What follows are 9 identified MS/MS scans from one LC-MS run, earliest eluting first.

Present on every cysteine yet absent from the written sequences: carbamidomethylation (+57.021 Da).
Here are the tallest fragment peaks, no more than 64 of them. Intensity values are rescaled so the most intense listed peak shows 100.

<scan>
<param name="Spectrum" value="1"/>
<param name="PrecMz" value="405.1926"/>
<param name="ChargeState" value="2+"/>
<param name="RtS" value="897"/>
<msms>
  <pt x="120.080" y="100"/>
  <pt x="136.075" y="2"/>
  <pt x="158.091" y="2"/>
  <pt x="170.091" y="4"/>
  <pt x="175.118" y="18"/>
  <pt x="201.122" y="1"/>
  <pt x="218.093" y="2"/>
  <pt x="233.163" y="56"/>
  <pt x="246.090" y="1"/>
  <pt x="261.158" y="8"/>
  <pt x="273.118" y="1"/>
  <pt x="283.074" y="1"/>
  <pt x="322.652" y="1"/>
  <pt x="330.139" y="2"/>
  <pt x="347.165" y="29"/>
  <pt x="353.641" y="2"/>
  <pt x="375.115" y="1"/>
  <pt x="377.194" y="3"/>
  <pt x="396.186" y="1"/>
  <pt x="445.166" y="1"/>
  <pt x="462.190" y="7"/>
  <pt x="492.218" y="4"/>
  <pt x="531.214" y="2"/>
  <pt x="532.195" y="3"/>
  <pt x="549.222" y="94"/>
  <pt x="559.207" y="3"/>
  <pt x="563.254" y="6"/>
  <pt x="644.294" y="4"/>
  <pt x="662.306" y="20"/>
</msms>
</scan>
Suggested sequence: FLSDGDR
Confidence in the match: 98%
Other contenders: none in contention
Theoretical neutral mass: 808.3715 Da | Intensity explained: 93% | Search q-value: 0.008
What each peak is: [(120.080, "Imm-F"), (158.091, "y1-17"), (175.118, "y1"), (201.122, "int(LS)"), (233.163, "a2"), (261.158, "b2"), (273.118, "y2-17"), (322.652, "y6-18^2"), (330.139, "y3-17"), (347.165, "y3"), (375.115, "int(SDGD)"), (396.186, "parent-18^2"), (445.166, "y4-17"), (462.190, "y4"), (531.214, "y5-18"), (532.195, "y5-17"), (549.222, "y5"), (644.294, "y6-18"), (662.306, "y6")]

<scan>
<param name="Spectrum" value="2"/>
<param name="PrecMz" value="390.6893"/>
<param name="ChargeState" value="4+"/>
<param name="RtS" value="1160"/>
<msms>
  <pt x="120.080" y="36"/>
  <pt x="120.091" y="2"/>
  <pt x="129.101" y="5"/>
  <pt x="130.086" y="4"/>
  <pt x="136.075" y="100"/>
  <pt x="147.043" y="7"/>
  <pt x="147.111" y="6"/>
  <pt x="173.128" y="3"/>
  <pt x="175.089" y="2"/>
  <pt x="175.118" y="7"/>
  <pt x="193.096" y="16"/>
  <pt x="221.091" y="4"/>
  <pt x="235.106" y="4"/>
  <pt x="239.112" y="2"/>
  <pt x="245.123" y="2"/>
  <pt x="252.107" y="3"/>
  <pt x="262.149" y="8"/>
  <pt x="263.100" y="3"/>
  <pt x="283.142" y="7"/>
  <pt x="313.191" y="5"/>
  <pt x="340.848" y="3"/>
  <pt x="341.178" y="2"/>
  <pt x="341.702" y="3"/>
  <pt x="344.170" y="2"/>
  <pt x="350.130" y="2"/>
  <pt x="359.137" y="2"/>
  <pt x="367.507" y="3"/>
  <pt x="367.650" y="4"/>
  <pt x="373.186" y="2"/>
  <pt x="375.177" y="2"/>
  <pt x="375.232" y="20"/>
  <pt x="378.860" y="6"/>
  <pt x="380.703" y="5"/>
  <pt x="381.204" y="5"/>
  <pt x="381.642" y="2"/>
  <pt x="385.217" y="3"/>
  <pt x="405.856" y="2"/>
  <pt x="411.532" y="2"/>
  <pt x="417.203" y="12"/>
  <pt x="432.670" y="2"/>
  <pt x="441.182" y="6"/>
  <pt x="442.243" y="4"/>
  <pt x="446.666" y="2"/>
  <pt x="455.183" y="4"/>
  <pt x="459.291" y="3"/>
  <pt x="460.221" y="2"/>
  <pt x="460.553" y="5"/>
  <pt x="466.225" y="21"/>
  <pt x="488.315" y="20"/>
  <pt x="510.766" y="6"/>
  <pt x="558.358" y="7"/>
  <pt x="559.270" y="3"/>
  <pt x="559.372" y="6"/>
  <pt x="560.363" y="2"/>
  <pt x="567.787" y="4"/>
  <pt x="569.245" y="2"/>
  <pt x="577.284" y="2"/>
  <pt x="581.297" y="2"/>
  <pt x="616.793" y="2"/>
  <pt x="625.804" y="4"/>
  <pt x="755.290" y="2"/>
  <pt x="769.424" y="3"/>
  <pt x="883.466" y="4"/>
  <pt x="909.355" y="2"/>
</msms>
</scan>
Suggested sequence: YFDNHNSGHLISR
Confidence in the match: 99%
Other contenders: none in contention
Theoretical neutral mass: 1558.7277 Da | Intensity explained: 66% | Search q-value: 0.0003
What each peak is: [(120.080, "Imm-F"), (136.075, "Imm-Y"), (175.118, "y1"), (235.106, "int(FD-28)"), (245.123, "y2-17"), (252.107, "int(NH)"), (262.149, "y2"), (263.100, "int(FD)"), (283.142, "a2"), (313.191, "y5^2"), (340.848, "y9^3"), (341.702, "y6^2"), (375.232, "y3"), (378.860, "y10^3"), (385.217, "y7^2"), (417.203, "y11^3"), (466.225, "y12^3"), (488.315, "y4"), (510.766, "y9^2"), (559.270, "y10-17^2"), (567.787, "y10^2"), (616.793, "y11-17^2"), (769.424, "y7"), (883.466, "y8")]

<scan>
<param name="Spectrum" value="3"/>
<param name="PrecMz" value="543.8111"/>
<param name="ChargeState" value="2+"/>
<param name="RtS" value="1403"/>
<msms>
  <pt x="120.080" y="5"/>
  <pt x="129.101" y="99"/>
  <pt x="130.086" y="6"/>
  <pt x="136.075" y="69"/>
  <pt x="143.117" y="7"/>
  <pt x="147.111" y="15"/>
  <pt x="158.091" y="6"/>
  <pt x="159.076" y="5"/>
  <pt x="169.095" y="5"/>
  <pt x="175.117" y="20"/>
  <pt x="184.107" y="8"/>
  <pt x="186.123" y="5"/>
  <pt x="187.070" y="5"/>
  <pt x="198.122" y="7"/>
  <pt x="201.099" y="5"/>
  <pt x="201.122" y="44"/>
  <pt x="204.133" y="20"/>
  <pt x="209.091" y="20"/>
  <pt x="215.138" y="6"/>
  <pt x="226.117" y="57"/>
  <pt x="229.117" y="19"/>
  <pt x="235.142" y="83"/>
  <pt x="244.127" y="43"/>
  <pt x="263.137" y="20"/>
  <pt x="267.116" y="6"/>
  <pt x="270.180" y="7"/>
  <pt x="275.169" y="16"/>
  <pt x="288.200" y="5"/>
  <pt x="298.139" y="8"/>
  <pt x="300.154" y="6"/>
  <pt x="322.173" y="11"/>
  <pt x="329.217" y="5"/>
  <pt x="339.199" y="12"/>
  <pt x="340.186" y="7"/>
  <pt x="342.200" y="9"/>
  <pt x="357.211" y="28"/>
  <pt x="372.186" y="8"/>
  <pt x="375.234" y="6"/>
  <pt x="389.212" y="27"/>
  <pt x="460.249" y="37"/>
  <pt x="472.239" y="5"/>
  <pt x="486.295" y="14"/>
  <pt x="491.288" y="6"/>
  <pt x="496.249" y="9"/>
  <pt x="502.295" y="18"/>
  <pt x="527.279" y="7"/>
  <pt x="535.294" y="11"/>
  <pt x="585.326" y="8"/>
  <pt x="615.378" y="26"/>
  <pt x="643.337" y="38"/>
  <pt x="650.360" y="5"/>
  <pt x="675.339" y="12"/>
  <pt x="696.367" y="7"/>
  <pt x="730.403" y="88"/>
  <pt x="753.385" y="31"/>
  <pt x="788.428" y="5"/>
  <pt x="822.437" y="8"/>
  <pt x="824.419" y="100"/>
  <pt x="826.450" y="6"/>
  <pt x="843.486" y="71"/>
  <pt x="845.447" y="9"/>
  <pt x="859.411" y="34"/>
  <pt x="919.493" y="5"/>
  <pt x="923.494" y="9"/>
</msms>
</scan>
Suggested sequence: DKIDLINAGK
Confidence in the match: 99%
Other contenders: none in contention
Theoretical neutral mass: 1085.6081 Da | Intensity explained: 46% | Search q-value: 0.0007
What each peak is: [(129.101, "y1-18"), (130.086, "y1-17"), (147.111, "y1"), (186.123, "y2-18"), (204.133, "y2"), (226.117, "b2-18"), (244.127, "b2"), (275.169, "y3"), (329.217, "a3"), (339.199, "b3-18"), (340.186, "b3-17"), (342.200, "int(IDL)"), (357.211, "b3"), (372.186, "y4-17"), (389.212, "y4"), (472.239, "b4"), (486.295, "y9^2"), (502.295, "y5"), (535.294, "parent-17^2"), (585.326, "b5"), (615.378, "y6"), (730.403, "y7"), (843.486, "y8")]

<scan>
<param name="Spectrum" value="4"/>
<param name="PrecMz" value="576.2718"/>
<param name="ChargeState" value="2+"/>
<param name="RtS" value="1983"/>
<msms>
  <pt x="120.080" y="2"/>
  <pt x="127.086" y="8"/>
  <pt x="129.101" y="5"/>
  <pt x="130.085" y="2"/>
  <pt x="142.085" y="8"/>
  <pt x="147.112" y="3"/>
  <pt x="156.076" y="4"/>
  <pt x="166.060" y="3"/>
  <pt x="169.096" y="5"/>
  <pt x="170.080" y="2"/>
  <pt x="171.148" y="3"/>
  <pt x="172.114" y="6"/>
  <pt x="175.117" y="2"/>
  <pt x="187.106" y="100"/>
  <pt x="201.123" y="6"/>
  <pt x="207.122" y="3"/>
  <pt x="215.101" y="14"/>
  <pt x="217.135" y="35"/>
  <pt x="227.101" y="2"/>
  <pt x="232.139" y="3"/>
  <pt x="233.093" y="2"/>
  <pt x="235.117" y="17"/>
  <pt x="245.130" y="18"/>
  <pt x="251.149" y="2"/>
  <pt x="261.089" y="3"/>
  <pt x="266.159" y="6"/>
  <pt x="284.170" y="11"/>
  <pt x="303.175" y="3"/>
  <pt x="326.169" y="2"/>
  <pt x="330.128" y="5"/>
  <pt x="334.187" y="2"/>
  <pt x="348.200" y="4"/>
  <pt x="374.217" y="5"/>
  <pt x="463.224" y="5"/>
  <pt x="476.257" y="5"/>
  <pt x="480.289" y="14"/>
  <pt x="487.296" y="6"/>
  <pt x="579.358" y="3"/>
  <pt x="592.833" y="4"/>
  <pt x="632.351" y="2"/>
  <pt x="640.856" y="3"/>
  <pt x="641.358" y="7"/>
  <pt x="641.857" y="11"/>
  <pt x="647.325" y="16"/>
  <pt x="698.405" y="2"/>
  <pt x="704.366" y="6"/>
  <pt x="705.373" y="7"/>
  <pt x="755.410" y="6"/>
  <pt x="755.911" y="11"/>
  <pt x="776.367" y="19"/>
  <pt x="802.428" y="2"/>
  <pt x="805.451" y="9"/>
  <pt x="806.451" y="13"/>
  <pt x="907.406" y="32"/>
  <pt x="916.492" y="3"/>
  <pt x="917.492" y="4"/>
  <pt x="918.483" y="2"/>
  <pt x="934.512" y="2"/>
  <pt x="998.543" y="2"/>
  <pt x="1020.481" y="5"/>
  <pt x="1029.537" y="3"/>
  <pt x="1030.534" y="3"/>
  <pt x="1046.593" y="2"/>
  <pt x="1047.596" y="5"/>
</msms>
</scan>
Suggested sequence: MLMECLAAGR
Confidence in the match: 99%
Other contenders: none in contention
Theoretical neutral mass: 1150.5297 Da | Intensity explained: 27% | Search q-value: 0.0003
What each peak is: [(175.117, "y1"), (217.135, "a2"), (232.139, "y2"), (245.130, "b2"), (303.175, "y3"), (487.296, "y5"), (647.325, "y6"), (776.367, "y7"), (907.406, "y8"), (1020.481, "y9")]

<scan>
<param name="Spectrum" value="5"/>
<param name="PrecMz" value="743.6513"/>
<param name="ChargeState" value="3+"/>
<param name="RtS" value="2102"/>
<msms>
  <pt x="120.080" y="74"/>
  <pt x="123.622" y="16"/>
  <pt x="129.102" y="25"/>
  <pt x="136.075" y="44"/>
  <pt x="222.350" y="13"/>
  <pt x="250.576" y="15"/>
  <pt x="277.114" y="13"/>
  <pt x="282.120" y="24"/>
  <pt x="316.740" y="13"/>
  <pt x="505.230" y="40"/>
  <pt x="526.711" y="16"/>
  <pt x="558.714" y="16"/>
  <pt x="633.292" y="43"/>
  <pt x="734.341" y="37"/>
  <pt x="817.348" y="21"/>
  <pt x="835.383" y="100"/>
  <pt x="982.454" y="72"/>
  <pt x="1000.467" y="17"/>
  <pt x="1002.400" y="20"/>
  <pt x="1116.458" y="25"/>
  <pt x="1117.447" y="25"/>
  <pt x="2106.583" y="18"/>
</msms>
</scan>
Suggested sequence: SGHWANYADNMFTTQSENR
Confidence in the match: 90%
Other contenders: none in contention
Theoretical neutral mass: 2227.9341 Da | Intensity explained: 70% | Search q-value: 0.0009
What each peak is: [(120.080, "Imm-F"), (136.075, "Imm-Y"), (282.120, "b3"), (505.230, "y4"), (633.292, "y5"), (734.341, "y6"), (835.383, "y7"), (982.454, "y8"), (1002.400, "b9"), (1116.458, "b10")]

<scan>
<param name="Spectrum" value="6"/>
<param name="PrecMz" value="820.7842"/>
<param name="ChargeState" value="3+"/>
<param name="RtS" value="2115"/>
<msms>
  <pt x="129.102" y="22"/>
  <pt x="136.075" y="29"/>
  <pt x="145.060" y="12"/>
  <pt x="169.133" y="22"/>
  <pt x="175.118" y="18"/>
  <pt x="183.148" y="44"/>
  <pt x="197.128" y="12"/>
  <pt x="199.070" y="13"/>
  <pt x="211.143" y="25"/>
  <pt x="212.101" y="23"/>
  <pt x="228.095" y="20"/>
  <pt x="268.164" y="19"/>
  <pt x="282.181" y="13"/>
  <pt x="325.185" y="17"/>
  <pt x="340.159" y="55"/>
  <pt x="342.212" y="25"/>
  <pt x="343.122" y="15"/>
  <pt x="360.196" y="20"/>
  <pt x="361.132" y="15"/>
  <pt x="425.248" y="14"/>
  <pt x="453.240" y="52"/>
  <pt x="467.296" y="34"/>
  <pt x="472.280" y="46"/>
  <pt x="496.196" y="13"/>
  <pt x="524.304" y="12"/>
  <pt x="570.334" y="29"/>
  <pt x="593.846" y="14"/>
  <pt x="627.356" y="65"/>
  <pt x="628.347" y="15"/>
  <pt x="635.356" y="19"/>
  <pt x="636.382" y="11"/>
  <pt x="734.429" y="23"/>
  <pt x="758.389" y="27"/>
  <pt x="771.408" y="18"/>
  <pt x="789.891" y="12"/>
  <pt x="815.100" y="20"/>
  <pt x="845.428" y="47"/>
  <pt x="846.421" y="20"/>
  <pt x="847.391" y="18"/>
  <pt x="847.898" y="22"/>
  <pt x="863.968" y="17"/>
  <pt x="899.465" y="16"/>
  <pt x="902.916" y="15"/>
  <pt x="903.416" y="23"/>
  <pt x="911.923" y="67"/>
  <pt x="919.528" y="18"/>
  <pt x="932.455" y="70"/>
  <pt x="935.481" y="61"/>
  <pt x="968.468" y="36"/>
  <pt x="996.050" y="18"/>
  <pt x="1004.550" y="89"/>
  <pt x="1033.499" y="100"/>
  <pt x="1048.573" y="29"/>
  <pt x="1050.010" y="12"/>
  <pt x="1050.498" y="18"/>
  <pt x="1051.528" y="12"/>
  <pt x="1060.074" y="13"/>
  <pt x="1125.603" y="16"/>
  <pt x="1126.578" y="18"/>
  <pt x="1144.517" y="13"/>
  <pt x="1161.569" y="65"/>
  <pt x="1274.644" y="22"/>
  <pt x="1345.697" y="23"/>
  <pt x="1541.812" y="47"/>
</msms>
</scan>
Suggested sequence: LPNQPLAGKPVAIQTSSMGPIGGAR
Confidence in the match: 99%
Other contenders: none in contention
Theoretical neutral mass: 2459.3319 Da | Intensity explained: 63% | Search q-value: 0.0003
What each peak is: [(169.133, "int(PV-28)"), (175.118, "y1"), (183.148, "a2"), (197.128, "int(PV)"), (211.143, "b2"), (212.101, "int(PN)"), (268.164, "int(PVA)"), (282.181, "int(PLA)"), (325.185, "b3"), (340.159, "int(PNQ)"), (360.196, "y4"), (425.248, "a4"), (453.240, "b4"), (467.296, "int(PLAGK)"), (570.334, "y6"), (593.846, "b12^2"), (627.356, "y7"), (734.429, "b7"), (758.389, "y8"), (771.408, "y16^2"), (815.100, "parent-17^3"), (845.428, "y9"), (863.968, "y18^2"), (919.528, "b9"), (932.455, "y10"), (996.050, "y21-17^2"), (1004.550, "y21^2"), (1033.499, "y11"), (1060.074, "y22-17^2"), (1125.603, "y23^2"), (1161.569, "y12"), (1274.644, "y13"), (1345.697, "y14"), (1541.812, "y16")]

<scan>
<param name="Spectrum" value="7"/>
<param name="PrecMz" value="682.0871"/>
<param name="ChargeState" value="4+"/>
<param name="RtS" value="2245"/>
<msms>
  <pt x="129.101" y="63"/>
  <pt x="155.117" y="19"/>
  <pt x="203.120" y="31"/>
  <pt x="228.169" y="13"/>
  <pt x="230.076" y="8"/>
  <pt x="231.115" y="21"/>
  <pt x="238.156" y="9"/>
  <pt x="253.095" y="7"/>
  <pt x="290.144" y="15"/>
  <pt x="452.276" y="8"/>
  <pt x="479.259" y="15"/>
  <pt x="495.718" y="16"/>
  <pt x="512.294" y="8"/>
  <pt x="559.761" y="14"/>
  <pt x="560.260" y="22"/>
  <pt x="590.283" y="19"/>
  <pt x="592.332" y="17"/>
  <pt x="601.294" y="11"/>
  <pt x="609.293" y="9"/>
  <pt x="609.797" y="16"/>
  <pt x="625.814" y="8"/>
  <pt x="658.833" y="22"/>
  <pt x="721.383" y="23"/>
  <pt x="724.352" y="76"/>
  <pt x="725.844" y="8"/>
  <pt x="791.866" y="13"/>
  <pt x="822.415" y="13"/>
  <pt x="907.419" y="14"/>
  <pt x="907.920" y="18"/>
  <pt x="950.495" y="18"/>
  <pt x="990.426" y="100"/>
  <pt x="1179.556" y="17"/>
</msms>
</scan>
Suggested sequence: IDHLLETGANDVMVVKPCAGSLDDR
Confidence in the match: 90%
Other contenders: none in contention
Theoretical neutral mass: 2724.3211 Da | Intensity explained: 62% | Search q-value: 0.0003
What each peak is: [(203.120, "int(VM-28)"), (228.169, "int(VK)"), (230.076, "int(ND)"), (231.115, "int(VM)"), (290.144, "y2"), (479.259, "b4"), (495.718, "y9^2"), (559.761, "y10^2"), (590.283, "b11^2"), (609.293, "y11^2"), (658.833, "y12^2"), (721.383, "b6"), (724.352, "y13^2"), (950.495, "b9"), (990.426, "y9"), (1179.556, "b11")]

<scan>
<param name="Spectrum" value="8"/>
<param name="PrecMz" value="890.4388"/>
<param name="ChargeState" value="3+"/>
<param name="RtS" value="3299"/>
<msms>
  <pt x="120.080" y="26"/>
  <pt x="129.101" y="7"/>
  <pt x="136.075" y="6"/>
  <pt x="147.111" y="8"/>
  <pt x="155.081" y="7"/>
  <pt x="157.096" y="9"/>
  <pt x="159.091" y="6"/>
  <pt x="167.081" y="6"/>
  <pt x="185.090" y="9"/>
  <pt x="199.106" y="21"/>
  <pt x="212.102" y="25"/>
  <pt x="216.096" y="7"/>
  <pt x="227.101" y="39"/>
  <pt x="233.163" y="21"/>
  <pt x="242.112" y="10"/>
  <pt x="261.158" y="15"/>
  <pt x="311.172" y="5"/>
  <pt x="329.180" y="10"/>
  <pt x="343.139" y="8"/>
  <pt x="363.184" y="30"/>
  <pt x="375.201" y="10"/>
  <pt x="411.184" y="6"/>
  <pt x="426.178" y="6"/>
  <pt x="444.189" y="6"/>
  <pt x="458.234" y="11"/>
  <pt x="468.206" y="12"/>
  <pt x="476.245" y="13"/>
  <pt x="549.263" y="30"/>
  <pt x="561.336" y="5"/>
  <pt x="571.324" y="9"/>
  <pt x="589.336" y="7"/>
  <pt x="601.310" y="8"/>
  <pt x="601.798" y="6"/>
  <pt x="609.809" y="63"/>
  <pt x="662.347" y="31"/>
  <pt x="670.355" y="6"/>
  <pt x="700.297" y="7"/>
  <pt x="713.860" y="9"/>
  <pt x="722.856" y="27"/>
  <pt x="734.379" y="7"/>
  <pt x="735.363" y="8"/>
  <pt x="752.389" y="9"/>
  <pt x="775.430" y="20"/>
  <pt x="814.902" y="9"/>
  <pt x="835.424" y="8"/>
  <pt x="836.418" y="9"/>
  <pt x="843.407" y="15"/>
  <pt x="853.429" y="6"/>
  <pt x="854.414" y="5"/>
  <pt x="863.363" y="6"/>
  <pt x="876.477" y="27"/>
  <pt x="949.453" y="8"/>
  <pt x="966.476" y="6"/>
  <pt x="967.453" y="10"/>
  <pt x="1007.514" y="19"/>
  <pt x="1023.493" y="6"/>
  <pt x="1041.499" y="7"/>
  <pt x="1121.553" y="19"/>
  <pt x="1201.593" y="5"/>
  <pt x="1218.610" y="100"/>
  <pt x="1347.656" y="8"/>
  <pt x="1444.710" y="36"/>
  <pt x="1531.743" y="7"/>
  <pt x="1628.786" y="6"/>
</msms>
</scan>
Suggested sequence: FLNTLYTMGPSPEPNMTILWSEK
Confidence in the match: 99%
Other contenders: none in contention
Theoretical neutral mass: 2668.2917 Da | Intensity explained: 92% | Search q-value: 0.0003
What each peak is: [(120.080, "Imm-F"), (129.101, "y1-18"), (136.075, "Imm-Y"), (147.111, "y1"), (155.081, "int(GP)"), (157.096, "int(PS-28)"), (159.091, "Imm-W"), (167.081, "int(PS-18)"), (185.090, "int(PS)"), (199.106, "int(PE-28)"), (212.102, "int(PN)"), (216.096, "int(NT)"), (227.101, "int(PE)"), (233.163, "a2"), (242.112, "int(GPS)"), (261.158, "b2"), (311.172, "int(LNT-18)"), (329.180, "int(LNT)"), (343.139, "int(PNM)"), (363.184, "y3"), (375.201, "b3"), (411.184, "int(PSPE)"), (444.189, "int(PNMT)"), (458.234, "b4-18"), (476.245, "b4"), (549.263, "y4"), (561.336, "a5"), (571.324, "b5-18"), (589.336, "b5"), (609.809, "y10^2"), (662.347, "y5"), (670.355, "int(PNMTIL)"), (722.856, "y12^2"), (734.379, "b6-18"), (735.363, "b6-17"), (752.389, "b6"), (775.430, "y6"), (814.902, "y14^2"), (835.424, "b7-18"), (836.418, "b7-17"), (843.407, "y15^2"), (876.477, "y7"), (966.476, "b8-18"), (967.453, "b8-17"), (1007.514, "y8"), (1023.493, "b9-18"), (1041.499, "b9"), (1121.553, "y9"), (1201.593, "y10-17"), (1218.610, "y10"), (1347.656, "y11"), (1444.710, "y12"), (1531.743, "y13"), (1628.786, "y14")]

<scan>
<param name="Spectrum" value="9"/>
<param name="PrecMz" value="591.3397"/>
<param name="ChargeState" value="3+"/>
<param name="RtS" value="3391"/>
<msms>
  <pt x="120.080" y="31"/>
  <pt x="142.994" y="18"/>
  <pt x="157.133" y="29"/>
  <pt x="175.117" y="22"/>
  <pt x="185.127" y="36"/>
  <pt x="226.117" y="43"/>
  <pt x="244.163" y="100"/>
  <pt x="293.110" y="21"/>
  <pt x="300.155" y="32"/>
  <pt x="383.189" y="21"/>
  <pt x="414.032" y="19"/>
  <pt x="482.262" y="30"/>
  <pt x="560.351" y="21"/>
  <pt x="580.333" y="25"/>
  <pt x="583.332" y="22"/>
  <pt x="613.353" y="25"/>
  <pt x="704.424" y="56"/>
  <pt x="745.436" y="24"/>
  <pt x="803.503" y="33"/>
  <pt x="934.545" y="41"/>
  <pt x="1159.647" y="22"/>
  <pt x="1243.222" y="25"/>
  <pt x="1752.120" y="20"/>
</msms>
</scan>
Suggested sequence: LADLTVPQMVLSFIPK
Confidence in the match: 90%
Other contenders: none in contention
Theoretical neutral mass: 1770.9954 Da | Intensity explained: 66% | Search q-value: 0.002
What each peak is: [(120.080, "Imm-F"), (157.133, "a2"), (185.127, "b2"), (226.117, "int(PQ)"), (244.163, "y2"), (300.155, "b3"), (580.333, "y10^2"), (613.353, "b6"), (704.424, "y6"), (803.503, "y7"), (934.545, "y8"), (1159.647, "y10")]

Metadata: Digestion was done with trypsin. The measurements used Orbitrap Exploris 480 as the mass spectrometer and HCD for fragmentation.